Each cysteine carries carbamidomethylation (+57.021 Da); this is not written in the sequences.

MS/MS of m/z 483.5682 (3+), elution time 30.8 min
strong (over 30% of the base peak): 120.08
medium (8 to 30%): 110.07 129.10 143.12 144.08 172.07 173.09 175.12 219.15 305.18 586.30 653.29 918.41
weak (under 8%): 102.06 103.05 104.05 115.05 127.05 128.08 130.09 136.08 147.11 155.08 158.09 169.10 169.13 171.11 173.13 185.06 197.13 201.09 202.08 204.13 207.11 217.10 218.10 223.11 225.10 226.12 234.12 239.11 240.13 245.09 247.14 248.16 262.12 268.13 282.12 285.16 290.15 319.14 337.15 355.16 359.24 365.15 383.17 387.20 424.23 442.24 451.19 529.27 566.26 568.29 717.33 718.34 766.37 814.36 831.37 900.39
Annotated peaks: 147.11 y1 +K, 204.13 y2 +G, 305.18 y3 +T, 442.24 y4 +H, 529.27 y5 +S, 586.30 y6 +G, 717.33 y7 +M, 831.37 y8 +N, 918.41 y9 +S, 247.14 b2 +VF, 129.10 y1-18, 130.09 y1-17, 424.23 y4-18, 568.29 y6-18, 814.36 y8-17, 900.39 y9-18, 451.19 y9-17^2, 219.15 a2, 143.12 internal GL-28, 144.08 internal NG-28, 171.11 internal GL, 172.07 internal NG, 202.08 internal SN, 225.10 internal SH, 234.12 internal FN-28, 239.11 internal HT, 262.12 internal FN, 282.12 internal GSH, 285.16 internal NGL, 319.14 internal FNG, 383.17 internal GSHT, 104.05 imm M, 110.07 imm H, 120.08 imm F
Top hit: VFNGLSNMGSHTGK
Confidence: 99%
Molecular formula: C61H97N19O20S
Monoisotopic mass: 1447.6878 Da
Mass error: -3.5 ppm
Matched intensity: 70%
Bond coverage: 10 of 13
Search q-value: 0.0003
Source protein: Suprabasin (SBSN, Q6UWP8)
Location: 68-81
Protein's organism: Homo sapiens
Order not shown by the fragments: V1-F2, N3-L5

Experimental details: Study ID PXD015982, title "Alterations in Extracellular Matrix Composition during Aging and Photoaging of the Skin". Organism: Homo sapiens. Cryo-milled skin was extracted step-wise into a cellular fraction (NaCl/CHAPS), a soluble ECM fraction (chaotrope) and an insoluble ECM fraction (CNBr digest). Each fraction was digested by FASP with trypsin and analysed by nanoLC C18 120-min gradient on an LTQ Orbitrap Velos with top-20 CID. Sample details: material: skin, inner arm (sun-protected). Enzyme used for proteolysis: trypsin. The instrument used was LTQ Orbitrap Velos.